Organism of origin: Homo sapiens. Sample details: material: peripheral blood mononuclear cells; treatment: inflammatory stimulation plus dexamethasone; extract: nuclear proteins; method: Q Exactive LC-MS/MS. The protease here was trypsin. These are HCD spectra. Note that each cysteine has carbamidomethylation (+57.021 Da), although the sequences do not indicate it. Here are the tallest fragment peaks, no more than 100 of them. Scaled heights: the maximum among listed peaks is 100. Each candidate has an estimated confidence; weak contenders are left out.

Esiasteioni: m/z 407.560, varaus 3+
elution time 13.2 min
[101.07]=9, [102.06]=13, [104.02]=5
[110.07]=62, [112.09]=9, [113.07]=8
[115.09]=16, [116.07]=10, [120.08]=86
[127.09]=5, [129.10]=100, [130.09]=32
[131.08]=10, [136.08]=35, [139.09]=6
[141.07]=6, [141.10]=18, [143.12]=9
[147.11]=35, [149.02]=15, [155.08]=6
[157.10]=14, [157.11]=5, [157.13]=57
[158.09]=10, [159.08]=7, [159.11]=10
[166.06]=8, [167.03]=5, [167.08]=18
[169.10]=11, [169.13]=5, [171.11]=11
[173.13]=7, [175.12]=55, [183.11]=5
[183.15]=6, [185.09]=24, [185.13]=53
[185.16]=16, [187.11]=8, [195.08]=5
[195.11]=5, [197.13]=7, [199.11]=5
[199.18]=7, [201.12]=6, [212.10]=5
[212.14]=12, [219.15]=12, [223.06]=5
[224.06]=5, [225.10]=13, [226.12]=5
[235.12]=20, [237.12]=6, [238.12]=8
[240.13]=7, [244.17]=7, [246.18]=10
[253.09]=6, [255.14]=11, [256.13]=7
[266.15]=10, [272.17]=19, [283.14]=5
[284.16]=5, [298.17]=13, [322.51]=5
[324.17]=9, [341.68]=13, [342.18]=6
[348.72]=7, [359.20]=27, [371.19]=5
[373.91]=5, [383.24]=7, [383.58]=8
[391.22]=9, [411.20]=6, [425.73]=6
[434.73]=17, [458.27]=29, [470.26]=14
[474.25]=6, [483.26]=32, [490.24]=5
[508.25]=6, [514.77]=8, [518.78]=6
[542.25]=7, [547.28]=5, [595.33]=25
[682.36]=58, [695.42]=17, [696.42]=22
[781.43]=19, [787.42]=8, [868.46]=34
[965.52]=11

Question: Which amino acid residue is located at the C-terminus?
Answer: R, that is, arginine.

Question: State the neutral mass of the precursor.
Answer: 1219.658 Da = 3 × (m/z − 1.00728).

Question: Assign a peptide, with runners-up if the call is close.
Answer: LAAPSVSHVSPR [good, 90%]

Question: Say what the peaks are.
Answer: [(110.07, "H immonium"), (112.09, "R-NH3 immonium"), (157.11, "y1-H2O+"), (157.13, "a2+"), (158.09, "y1-NH3+"), (175.12, "y1+"), (185.13, "b2+"), (238.12, "internal-APS-H2O"), (240.13, "internal-AAP"), (255.14, "y2-NH3+"), (256.13, "internal-APS"), (266.15, "internal-PSV-H2O"), (272.17, "y2+"), (284.16, "internal-PSV"), (298.17, "y5++"), (322.51, "y9+++"), (324.17, "internal-VSH"), (341.68, "y6++"), (359.20, "y3+"), (371.19, "internal-PSVS"), (391.22, "y7++"), (411.20, "internal-SVSH"), (425.73, "y8-H2O++"), (434.73, "y8++"), (458.27, "y4+"), (474.25, "y9-H2O++"), (483.26, "y9++"), (508.25, "internal-PSVSH"), (518.78, "y10++"), (595.33, "y5+"), (682.36, "y6+"), (781.43, "y7+"), (868.46, "y8+"), (965.52, "y9+")]